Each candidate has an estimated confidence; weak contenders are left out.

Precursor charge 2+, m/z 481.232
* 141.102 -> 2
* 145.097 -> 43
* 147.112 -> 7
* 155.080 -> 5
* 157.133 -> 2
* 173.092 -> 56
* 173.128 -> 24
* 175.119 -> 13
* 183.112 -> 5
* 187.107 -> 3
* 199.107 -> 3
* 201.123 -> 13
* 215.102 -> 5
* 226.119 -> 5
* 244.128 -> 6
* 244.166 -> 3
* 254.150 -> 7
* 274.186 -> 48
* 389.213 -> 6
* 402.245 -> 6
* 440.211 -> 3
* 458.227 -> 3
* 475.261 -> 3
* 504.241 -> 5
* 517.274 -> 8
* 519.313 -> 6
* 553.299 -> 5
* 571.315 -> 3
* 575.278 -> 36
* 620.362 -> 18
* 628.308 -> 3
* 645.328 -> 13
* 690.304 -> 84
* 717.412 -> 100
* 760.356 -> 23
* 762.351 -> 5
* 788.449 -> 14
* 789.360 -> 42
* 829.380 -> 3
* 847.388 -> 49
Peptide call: ATVDADDVR
Estimated confidence: 99%
PTMs: none
Elemental formula: C38H64N12O17
Bonds covered: 7 of 8
From protein: Transcription initiation factor TFIID subunit 9 (TAF9, Q16594)
Location: 64-72
Organism: Homo sapiens
Observed mass: 960.449 Da
Fragment ions: 175.119 -> y1+, 274.186 -> y2+, 389.213 -> y3+, 504.241 -> y4+, 575.278 -> y5+, 690.304 -> y6+, 173.092 -> b2+, 458.227 -> b5+, 155.080 -> b2-H2O+, 254.150 -> b3-H2O+, 440.211 -> b5-H2O+, 145.097 -> a2+, 244.166 -> a3+, 173.128 -> int(TV-CO), 183.112 -> int(TV-H2O), 187.107 -> int(VD-CO), 201.123 -> int(TV), 215.102 -> int(VD)

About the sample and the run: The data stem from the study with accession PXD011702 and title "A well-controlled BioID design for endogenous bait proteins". Sample species: Homo sapiens. Sample details: strain: HCT116; material: cells; treatment: doxorubicin and biotin; dose: doxorubicin 1 µM; biotin 50 µM; time: 24 h; medium: McCoy's 5A with dialyzed FBS; extract: streptavidin enrichment of biotinylated proteins. Digestion protease: trypsin. Analysis was carried out on Q Exactive. The software merged each recognised isotope cluster into one peak at charge 1.